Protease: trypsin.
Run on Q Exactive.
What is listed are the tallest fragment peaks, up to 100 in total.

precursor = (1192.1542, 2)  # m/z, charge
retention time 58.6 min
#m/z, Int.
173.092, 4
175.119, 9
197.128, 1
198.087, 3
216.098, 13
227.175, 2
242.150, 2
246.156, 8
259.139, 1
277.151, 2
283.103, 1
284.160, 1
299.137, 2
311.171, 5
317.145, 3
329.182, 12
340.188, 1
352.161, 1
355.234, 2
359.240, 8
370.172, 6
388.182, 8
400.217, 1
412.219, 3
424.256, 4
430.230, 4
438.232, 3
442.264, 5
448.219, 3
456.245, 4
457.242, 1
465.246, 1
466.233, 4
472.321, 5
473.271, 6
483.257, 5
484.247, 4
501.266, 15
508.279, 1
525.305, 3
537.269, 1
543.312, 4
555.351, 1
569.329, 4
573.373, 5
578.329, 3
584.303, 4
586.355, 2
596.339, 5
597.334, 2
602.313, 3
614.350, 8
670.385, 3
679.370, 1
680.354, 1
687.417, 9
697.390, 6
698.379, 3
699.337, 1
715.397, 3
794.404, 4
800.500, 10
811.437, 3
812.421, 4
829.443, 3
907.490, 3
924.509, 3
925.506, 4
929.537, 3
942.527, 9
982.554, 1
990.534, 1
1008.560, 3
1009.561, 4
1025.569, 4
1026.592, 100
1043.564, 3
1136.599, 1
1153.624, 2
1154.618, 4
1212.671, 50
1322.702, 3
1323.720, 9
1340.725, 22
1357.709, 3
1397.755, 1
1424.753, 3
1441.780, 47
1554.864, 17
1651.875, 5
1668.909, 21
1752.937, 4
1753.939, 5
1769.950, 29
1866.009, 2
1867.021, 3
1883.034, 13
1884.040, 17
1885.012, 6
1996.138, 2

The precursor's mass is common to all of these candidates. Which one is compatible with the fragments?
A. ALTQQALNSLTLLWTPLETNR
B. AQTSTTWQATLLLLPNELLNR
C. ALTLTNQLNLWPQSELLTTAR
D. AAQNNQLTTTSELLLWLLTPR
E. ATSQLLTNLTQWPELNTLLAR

E, namely ATSQLLTNLTQWPELNTLLAR. b and y ions that find a matching peak: 2 for A, 3 for B, 4 for C, 1 for D and 26 for E.

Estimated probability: 99%
Fragment matches: [(173.092, "b2"), (175.119, "y1"), (198.087, "int. SQ-H2O"), (216.098, "int. SQ"), (227.175, "int. LL"), (242.150, "int. QL"), (246.156, "y2"), (299.137, "int. TSQ-H2O"), (311.171, "int. SQL-H2O"), (317.145, "int. TSQ"), (329.182, "int. SQL"), (340.188, "int. PEL"), (355.234, "int. QLL"), (359.240, "y3"), (370.172, "b4-H2O"), (388.182, "b4"), (430.230, "int. TSQL"), (442.264, "int. SQLL"), (457.242, "int. NLTQ"), (472.321, "y4"), (473.271, "a5"), (483.257, "b5-H2O"), (501.266, "b5"), (573.373, "y5"), (586.355, "a6"), (596.339, "b6-H2O"), (614.350, "b6"), (670.385, "y6-NH3"), (687.417, "y6"), (697.390, "b7-H2O"), (698.379, "b7-NH3"), (715.397, "b7"), (800.500, "y7"), (811.437, "b8-H2O"), (812.421, "b8-NH3"), (829.443, "b8"), (924.509, "b9-H2O"), (925.506, "b9-NH3"), (929.537, "y8"), (942.527, "b9"), (1009.561, "y9-NH3"), (1025.569, "b10-H2O"), (1026.592, "y9"), (1043.564, "b10"), (1153.624, "b11-H2O"), (1212.671, "y10"), (1340.725, "y11"), (1357.709, "b12"), (1424.753, "y12-NH3"), (1441.780, "y12"), (1554.864, "y13"), (1651.875, "y14-NH3"), (1668.909, "y14"), (1752.937, "y15-NH3"), (1753.939, "y15-NH3 iso1"), (1769.950, "y15"), (1866.009, "y16-NH3"), (1867.021, "y16-NH3 iso1"), (1883.034, "y16"), (1884.040, "y16 iso1"), (1996.138, "y17")]